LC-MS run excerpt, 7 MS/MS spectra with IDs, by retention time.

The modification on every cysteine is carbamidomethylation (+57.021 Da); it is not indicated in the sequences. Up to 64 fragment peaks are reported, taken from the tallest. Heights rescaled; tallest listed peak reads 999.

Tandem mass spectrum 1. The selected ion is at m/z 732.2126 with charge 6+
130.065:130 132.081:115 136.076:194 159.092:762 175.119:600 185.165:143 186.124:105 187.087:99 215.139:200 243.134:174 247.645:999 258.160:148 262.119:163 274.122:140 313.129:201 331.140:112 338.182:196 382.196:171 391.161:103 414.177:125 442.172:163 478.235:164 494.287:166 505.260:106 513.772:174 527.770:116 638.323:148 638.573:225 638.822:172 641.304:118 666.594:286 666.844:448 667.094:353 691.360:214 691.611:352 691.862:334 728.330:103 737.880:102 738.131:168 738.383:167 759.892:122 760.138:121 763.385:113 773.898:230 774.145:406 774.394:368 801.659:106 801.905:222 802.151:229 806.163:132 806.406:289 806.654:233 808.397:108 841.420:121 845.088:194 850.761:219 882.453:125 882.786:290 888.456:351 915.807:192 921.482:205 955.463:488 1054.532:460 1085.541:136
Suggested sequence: FNEIHSLNVLEGSWVLYELSNYRGRQYLLMPGDYRR (90%)
Modifications: none
Theoretical neutral mass: 4387.1960 Da
From protein: Gamma-crystallin D (CRYGD, P07320)
Protein positions: 118-153
Residues the ladder does not order: F1-N2, I4-H5, L10-W14, Y17-M30, P31-D33, Y34-R35
Fragment matches:
130.065 130 ?
132.081 115 ?
136.076 194 imm. Y
159.092 762 imm. W
175.119 600 y1
185.165 143 ?
186.124 105 ?
187.087 99 ?
215.139 200 ?
243.134 174 ?
247.645 999 y3^2
258.160 148 ?
262.119 163 b2
274.122 140 ?
313.129 201 GSW-H2O internal
331.140 112 GSW internal
338.182 196 IHS internal
382.196 171 y6^2
391.161 103 b3
414.177 125 ?
442.172 163 ?
478.235 164 b8^2
494.287 166 y3
505.260 106 ?
513.772 174 ?
527.770 116 b9^2
638.323 148 ?
638.573 225 ?
638.822 172 ?
641.304 118 b5
666.594 286 ?
666.844 448 ?
667.094 353 ?
691.360 214 ?
691.611 352 ?
691.862 334 ?
728.330 103 b6
737.880 102 ?
738.131 168 ?
738.383 167 ?
759.892 122 ?
760.138 121 ?
763.385 113 y6
773.898 230 ?
774.145 406 ?
774.394 368 ?
801.659 106 ?
801.905 222 ?
802.151 229 ?
806.163 132 ?
806.406 289 ?
806.654 233 ?
808.397 108 ?
841.420 121 b7
845.088 194 ?
850.761 219 y20^3
882.453 125 y14-NH3^2
882.786 290 ?
888.456 351 y21^3
915.807 192 ?
921.482 205 y22^3
955.463 488 b8
1054.532 460 b9
1085.541 136 ?

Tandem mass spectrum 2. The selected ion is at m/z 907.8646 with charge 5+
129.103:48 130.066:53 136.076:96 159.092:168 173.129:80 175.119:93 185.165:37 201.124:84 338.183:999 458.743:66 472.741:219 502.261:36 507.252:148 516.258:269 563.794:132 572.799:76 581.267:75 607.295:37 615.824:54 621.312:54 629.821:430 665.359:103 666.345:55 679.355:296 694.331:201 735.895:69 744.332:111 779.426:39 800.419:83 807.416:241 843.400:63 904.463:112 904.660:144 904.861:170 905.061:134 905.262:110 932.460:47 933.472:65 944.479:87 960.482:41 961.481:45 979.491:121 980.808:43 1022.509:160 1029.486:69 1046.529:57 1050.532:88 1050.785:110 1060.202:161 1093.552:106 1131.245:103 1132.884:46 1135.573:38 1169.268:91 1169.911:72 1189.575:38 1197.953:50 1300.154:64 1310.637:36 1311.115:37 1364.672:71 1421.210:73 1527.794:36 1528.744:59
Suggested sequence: FRFNEIHSLNVLEGSWVLYELSNYRGRQYLLMPGDYR (90%)
Modifications: none
Theoretical neutral mass: 4534.2645 Da
From protein: Gamma-crystallin D (CRYGD, P07320)
Protein positions: 116-152
Residues the ladder does not order: F1-E5, S15-D35
Fragment matches:
129.103 48 ?
130.066 53 ?
136.076 96 imm. Y
159.092 168 imm. W
173.129 80 SL-CO internal
175.119 93 y1
185.165 37 ?
201.124 84 SL internal
338.183 999 y2
458.743 66 ?
472.741 219 b7^2
502.261 36 ?
507.252 148 b8-H2O^2
516.258 269 b8^2
563.794 132 b9-H2O^2
572.799 76 b9^2
581.267 75 ?
607.295 37 ?
615.824 54 ?
621.312 54 b10-NH3^2
629.821 430 b10^2
665.359 103 ?
666.345 55 ?
679.355 296 b11^2
694.331 201 b5
735.895 69 b12^2
744.332 111 ?
779.426 39 a6
800.419 83 b13^2
807.416 241 b6
843.400 63 ?
904.463 112 prec-NH3^5
904.660 144 prec-NH3^5 isotope
904.861 170 prec-NH3^5 2nd isotope
905.061 134 prec-NH3^5 3rd isotope
905.262 110 ?
932.460 47 ?
933.472 65 ?
944.479 87 b7
960.482 41 y23^3
961.481 45 ?
979.491 121 y24^3
980.808 43 ?
1022.509 160 y25^3
1029.486 69 ?
1046.529 57 ?
1050.532 88 ?
1050.785 110 ?
1060.202 161 y26^3
1093.552 106 ?
1131.245 103 y28^3
1132.884 46 ?
1135.573 38 ?
1169.268 91 ?
1169.911 72 ?
1189.575 38 ?
1197.953 50 y30^3
1300.154 64 ?
1310.637 36 ?
1311.115 37 ?
1364.672 71 ?
1421.210 73 ?
1527.794 36 ?
1528.744 59 ?

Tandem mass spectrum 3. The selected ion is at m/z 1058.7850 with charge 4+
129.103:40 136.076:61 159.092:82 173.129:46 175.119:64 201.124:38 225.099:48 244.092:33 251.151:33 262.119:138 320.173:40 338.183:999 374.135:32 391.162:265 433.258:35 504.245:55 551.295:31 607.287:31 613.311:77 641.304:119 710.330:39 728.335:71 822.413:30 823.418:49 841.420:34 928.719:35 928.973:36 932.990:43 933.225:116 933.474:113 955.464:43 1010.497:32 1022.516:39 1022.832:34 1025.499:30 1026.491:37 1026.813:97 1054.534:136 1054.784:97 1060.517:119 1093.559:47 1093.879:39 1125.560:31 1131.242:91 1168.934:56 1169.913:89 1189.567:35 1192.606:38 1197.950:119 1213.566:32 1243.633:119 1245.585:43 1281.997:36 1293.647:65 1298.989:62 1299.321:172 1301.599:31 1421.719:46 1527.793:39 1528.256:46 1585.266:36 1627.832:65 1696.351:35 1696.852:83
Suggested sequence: FNEIHSLNVLEGSWVLYELSNYRGRQYLLMPGDYR (90%)
Modifications: none
Theoretical neutral mass: 4231.0949 Da
From protein: Gamma-crystallin D (CRYGD, P07320)
Protein positions: 118-152
Residues the ladder does not order: F1-N2, E11-M30, P31-D33
Fragment matches:
129.103 40 ?
136.076 61 imm. Y
159.092 82 imm. W
173.129 46 SL-CO internal
175.119 64 y1
201.124 38 SL internal
225.099 48 HS internal
244.092 33 NE internal
251.151 33 IH internal
262.119 138 b2
320.173 40 y2-H2O
338.183 999 y2
374.135 32 b3-NH3
391.162 265 b3
433.258 35 ?
504.245 55 b4
551.295 31 ?
607.287 31 y5
613.311 77 a5
641.304 119 b5
710.330 39 b6-H2O
728.335 71 b6
822.413 30 ?
823.418 49 b7-H2O
841.420 34 b7
928.719 35 ?
928.973 36 ?
932.990 43 ?
933.225 116 ?
933.474 113 ?
955.464 43 b8
1010.497 32 ?
1022.516 39 y25^3
1022.832 34 ?
1025.499 30 ?
1026.491 37 ?
1026.813 97 ?
1054.534 136 b9
1054.784 97 ?
1060.517 119 ?
1093.559 47 ?
1093.879 39 ?
1125.560 31 ?
1131.242 91 y28^3
1168.934 56 y29^3
1169.913 89 ?
1189.567 35 ?
1192.606 38 ?
1197.950 119 y30^3
1213.566 32 ?
1243.633 119 y31^3
1245.585 43 ?
1281.997 36 ?
1293.647 65 ?
1298.989 62 b33^3
1299.321 172 b33^3 isotope
1301.599 31 ?
1421.719 46 ?
1527.793 39 ?
1528.256 46 ?
1585.266 36 ?
1627.832 65 ?
1696.351 35 y28^2
1696.852 83 y28^2 isotope

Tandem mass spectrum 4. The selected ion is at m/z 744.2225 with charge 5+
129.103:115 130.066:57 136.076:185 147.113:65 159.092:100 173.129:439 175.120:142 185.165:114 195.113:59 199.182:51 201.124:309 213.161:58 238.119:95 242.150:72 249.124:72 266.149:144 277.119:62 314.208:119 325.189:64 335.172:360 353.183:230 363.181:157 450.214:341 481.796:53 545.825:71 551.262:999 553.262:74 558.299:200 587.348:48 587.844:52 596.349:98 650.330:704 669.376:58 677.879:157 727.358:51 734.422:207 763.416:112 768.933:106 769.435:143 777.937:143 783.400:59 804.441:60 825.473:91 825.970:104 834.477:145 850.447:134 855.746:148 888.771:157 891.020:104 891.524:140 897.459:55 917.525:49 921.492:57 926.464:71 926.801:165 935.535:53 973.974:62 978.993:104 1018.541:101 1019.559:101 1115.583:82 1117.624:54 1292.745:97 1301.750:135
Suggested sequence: HKKNLLEVQTYISILQQIIHTTPPASIVTSGMR (90%)
Modifications: none
Theoretical neutral mass: 3716.0447 Da
From protein: Filensin (BFSP1, Q12934)
Protein positions: 176-208
Residues the ladder does not order: H1-V8, Q16-T22, G31-M32
Fragment matches:
129.103 115 ?
130.066 57 ?
136.076 185 imm. Y
147.113 65 ?
159.092 100 ?
173.129 439 IS-CO internal
175.120 142 y1
185.165 114 IV-CO internal
195.113 59 PP internal
199.182 51 ?
201.124 309 IS internal
213.161 58 IV internal
238.119 95 ?
242.150 72 LQ internal
249.124 72 ?
266.149 144 PPA internal
277.119 62 ?
314.208 119 ISI internal
325.189 64 ?
335.172 360 ?
353.183 230 PPAS internal
363.181 157 y3
450.214 341 y4
481.796 53 b8^2
545.825 71 b9^2
551.262 999 y5
553.262 74 ?
558.299 200 y11^2
587.348 48 b10-H2O^2
587.844 52 b10-H2O^2 isotope
596.349 98 b10^2
650.330 704 y6
669.376 58 ?
677.879 157 b11^2
727.358 51 ?
734.422 207 b12^2
763.416 112 y7
768.933 106 b13-H2O^2
769.435 143 b13-H2O^2 isotope
777.937 143 b13^2
783.400 59 ?
804.441 60 ?
825.473 91 b14-H2O^2
825.970 104 b14-NH3^2
834.477 145 b14^2
850.447 134 y8
855.746 148 ?
888.771 157 ?
891.020 104 b15^2
891.524 140 b15^2 isotope
897.459 55 ?
917.525 49 ?
921.492 57 y9
926.464 71 ?
926.801 165 ?
935.535 53 ?
973.974 62 ?
978.993 104 ?
1018.541 101 y10
1019.559 101 ?
1115.583 82 y11
1117.624 54 ?
1292.745 97 b22-H2O^2
1301.750 135 b22^2

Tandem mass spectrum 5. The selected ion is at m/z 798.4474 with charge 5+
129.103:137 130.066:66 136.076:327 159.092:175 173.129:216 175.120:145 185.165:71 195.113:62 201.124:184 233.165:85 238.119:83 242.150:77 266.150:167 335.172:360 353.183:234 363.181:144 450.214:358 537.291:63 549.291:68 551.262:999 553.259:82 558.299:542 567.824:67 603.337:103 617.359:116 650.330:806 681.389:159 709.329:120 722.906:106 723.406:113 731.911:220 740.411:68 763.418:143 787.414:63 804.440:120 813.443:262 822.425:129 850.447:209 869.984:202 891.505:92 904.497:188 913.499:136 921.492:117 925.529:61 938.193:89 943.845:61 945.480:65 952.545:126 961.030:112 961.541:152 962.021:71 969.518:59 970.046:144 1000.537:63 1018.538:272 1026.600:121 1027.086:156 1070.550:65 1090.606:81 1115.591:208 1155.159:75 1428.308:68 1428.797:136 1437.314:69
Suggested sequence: DRHKKNLLEVQTYISILQQIIHTTPPASIVTSGMR (90%)
Modifications: none
Theoretical neutral mass: 3987.1728 Da
From protein: Filensin (BFSP1, Q12934)
Protein positions: 174-208
Residues the ladder does not order: D1-K4, K5-E9, L17-Q18, Q19-T24, G33-M34
Fragment matches:
129.103 137 ?
130.066 66 ?
136.076 327 imm. Y
159.092 175 ?
173.129 216 IS-CO internal
175.120 145 y1
185.165 71 ?
195.113 62 PP internal
201.124 184 IS internal
233.165 85 ?
238.119 83 ?
242.150 77 LQ internal
266.150 167 PPA internal
335.172 360 ?
353.183 234 PPAS internal
363.181 144 y3
450.214 358 y4
537.291 63 b4
549.291 68 y11-H2O^2
551.262 999 y5
553.259 82 ?
558.299 542 y11^2
567.824 67 b9^2
603.337 103 ?
617.359 116 b10^2
650.330 806 y6
681.389 159 b11^2
709.329 120 ?
722.906 106 b12-H2O^2
723.406 113 b12-NH3^2
731.911 220 b12^2
740.411 68 ?
763.418 143 y7
787.414 63 ?
804.440 120 b13-H2O^2
813.443 262 b13^2
822.425 129 ?
850.447 209 y8
869.984 202 b14^2
891.505 92 ?
904.497 188 b15-H2O^2
913.499 136 b15^2
921.492 117 y9
925.529 61 ?
938.193 89 ?
943.845 61 ?
945.480 65 ?
952.545 126 ?
961.030 112 b16-H2O^2
961.541 152 ?
962.021 71 ?
969.518 59 ?
970.046 144 b16^2
1000.537 63 ?
1018.538 272 y10
1026.600 121 ?
1027.086 156 ?
1070.550 65 ?
1090.606 81 b18^2
1115.591 208 y11
1155.159 75 ?
1428.308 68 b24-H2O^2
1428.797 136 b24-NH3^2
1437.314 69 b24^2

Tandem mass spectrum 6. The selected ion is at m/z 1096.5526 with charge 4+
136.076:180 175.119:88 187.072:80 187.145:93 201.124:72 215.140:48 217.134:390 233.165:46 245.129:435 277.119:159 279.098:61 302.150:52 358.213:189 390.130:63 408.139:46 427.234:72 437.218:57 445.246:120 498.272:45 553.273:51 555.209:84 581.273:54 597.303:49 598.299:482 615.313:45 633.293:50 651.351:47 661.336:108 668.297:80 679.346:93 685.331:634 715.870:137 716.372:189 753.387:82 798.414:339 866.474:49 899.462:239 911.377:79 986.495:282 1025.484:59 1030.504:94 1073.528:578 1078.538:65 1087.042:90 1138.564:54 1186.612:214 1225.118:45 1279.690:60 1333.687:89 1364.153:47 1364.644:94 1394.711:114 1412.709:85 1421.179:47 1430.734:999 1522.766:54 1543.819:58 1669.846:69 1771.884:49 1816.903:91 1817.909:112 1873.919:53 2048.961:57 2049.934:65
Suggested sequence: TLGPFYPSRLFDQFFGEGLFEYDLLPFLSSTISPYYR (99%)
Modifications: none
Theoretical neutral mass: 4382.1616 Da
From protein: Alpha-crystallin A chain (CRYAA, P02489)
Protein positions: 13-49
Residues the ladder does not order: T1-L2, G3-Y6, P7-F11, E17-G18, F20-D23, P34-Y36
Fragment matches:
136.076 180 imm. Y
175.119 88 y1
187.072 80 GE internal
187.145 93 a2
201.124 72 LS internal
215.140 48 b2
217.134 390 PF-CO internal
233.165 46 ?
245.129 435 PF internal
277.119 159 FE internal
279.098 61 YD internal
302.150 52 GPF internal
358.213 189 LPF internal
390.130 63 EYD-H2O internal
408.139 46 EYD internal
427.234 72 ?
437.218 57 ?
445.246 120 PFLS internal
498.272 45 b5-H2O
553.273 51 ?
555.209 84 FEYD internal
581.273 54 y4-NH3
597.303 49 ?
598.299 482 y4
615.313 45 ?
633.293 50 ?
651.351 47 a6
661.336 108 b6-H2O
668.297 80 ?
679.346 93 b6
685.331 634 y5
715.870 137 y12^2
716.372 189 PSRLFD internal
753.387 82 ?
798.414 339 y6
866.474 49 ?
899.462 239 y7
911.377 79 ?
986.495 282 y8
1025.484 59 ?
1030.504 94 b18^2
1073.528 578 y9
1078.538 65 b19-NH3^2
1087.042 90 b19^2
1138.564 54 ?
1186.612 214 y10
1225.118 45 ?
1279.690 60 b11
1333.687 89 y11
1364.153 47 b23^2
1364.644 94 b23^2 isotope
1394.711 114 b12
1412.709 85 ?
1421.179 47 ?
1430.734 999 y12
1522.766 54 b13
1543.819 58 y13
1669.846 69 b14
1771.884 49 ?
1816.903 91 b15
1817.909 112 b15 isotope
1873.919 53 b16
2048.961 57 ?
2049.934 65 ?

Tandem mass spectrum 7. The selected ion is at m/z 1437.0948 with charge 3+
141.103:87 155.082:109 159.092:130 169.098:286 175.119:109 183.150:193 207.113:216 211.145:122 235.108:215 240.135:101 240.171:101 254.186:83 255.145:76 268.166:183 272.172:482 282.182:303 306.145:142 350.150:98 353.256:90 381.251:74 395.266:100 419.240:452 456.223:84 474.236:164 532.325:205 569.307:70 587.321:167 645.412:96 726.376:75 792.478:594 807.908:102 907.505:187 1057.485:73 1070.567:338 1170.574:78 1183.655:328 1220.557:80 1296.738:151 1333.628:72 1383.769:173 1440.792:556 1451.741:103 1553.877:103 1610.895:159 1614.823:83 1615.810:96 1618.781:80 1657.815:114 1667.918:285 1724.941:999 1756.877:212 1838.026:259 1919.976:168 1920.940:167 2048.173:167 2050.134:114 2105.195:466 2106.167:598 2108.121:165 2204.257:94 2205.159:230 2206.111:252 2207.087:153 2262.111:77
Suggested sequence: SFAPAILTGNFTNHWVYWVGPIIGGGLGSLLYDFLLFPR (99%)
Modifications: none
Theoretical neutral mass: 4308.2564 Da
From protein: Lens fiber major intrinsic protein (MIP, P30301)
Protein positions: 188-226
Residues the ladder does not order: S1-F2, P4-A5, L7-W15, Y17-W18, P21-I22
Fragment matches:
141.103 87 AP-CO internal
155.082 109 GP internal
159.092 130 imm. W
169.098 286 AP internal
175.119 109 y1
183.150 193 PI-CO internal
207.113 216 a2
211.145 122 PI internal
235.108 215 b2
240.135 101 APA internal
240.171 101 ?
254.186 83 ?
255.145 76 y2-NH3
268.166 183 GPI internal
272.172 482 y2
282.182 303 PAI internal
306.145 142 b3
350.150 98 YW internal
353.256 90 ?
381.251 74 GPII internal
395.266 100 PAIL internal
419.240 452 y3
456.223 84 b5-H2O
474.236 164 b5
532.325 205 y4
569.307 70 b6-H2O
587.321 167 b6
645.412 96 y5
726.376 75 ?
792.478 594 y6
807.908 102 ?
907.505 187 y7
1057.485 73 ?
1070.567 338 y8
1170.574 78 ?
1183.655 328 y9
1220.557 80 ?
1296.738 151 y10
1333.628 72 ?
1383.769 173 y11
1440.792 556 y12
1451.741 103 ?
1553.877 103 y13
1610.895 159 y14
1614.823 83 ?
1615.810 96 ?
1618.781 80 ?
1657.815 114 b15
1667.918 285 y15
1724.941 999 y16
1756.877 212 b16
1838.026 259 y17
1919.976 168 ?
1920.940 167 ?
2048.173 167 y19
2050.134 114 ?
2105.195 466 y20
2106.167 598 ?
2108.121 165 ?
2204.257 94 y21
2205.159 230 ?
2206.111 252 ?
2207.087 153 ?
2262.111 77 b20

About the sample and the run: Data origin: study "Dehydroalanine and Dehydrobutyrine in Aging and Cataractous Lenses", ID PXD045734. organism=Homo sapiens. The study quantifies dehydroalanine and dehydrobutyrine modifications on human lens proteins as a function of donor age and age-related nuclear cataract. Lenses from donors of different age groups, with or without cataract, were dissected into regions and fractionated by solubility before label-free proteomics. Lens regions homogenized and split into water-soluble, urea-soluble and urea-insoluble fractions; reduced, alkylated, trypsin-digested, STAGE-tip cleaned; nanoLC C18 90-min gradient, Q Exactive Plus, data-dependent HCD MS/MS. Recorded for this sample: material: lens fiber cells; extract: urea-soluble fraction. Enzyme used for proteolysis: trypsin. Peptide fragmentation: HCD.